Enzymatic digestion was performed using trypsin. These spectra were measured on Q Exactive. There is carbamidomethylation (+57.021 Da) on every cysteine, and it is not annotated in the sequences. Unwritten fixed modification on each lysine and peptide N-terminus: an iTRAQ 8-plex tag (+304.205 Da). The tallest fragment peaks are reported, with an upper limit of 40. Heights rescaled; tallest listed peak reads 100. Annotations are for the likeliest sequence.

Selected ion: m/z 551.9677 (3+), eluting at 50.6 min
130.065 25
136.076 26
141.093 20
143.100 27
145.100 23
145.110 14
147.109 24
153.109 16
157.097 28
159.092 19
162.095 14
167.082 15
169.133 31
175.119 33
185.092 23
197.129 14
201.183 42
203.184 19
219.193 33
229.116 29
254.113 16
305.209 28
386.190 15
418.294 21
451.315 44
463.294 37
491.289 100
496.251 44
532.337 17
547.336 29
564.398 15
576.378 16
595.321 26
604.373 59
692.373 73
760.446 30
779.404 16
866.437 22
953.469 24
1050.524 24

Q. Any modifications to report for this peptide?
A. No modifications to list.

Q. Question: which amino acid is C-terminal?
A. The residue is arginine (R).

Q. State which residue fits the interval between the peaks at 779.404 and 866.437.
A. The observed gap, 87.033, agrees with the residue mass of serine (S), 87.032.

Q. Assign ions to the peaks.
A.
136.076 → immonium Y
157.097 → PS-CO internal
159.092 → immonium W
167.082 → PS-H2O internal
169.133 → PV-CO internal
175.119 → y_1
185.092 → PS internal
197.129 → PV internal
463.294 → a_1
491.289 → b_1
496.251 → y_4
576.378 → a_2
595.321 → y_5
604.373 → b_2
692.373 → y_6
779.404 → y_7
866.437 → y_8
953.469 → y_9
1050.524 → y_10

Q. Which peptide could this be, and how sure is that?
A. WLPSSSPVTGYR
Match confidence: confident, 99%

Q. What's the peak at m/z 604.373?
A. The ion b_2 accounts for m/z 604.373: the first 2 residues (WL), charge 1+.

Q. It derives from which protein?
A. Fibronectin (FN1, P02751), residues 1653 to 1664.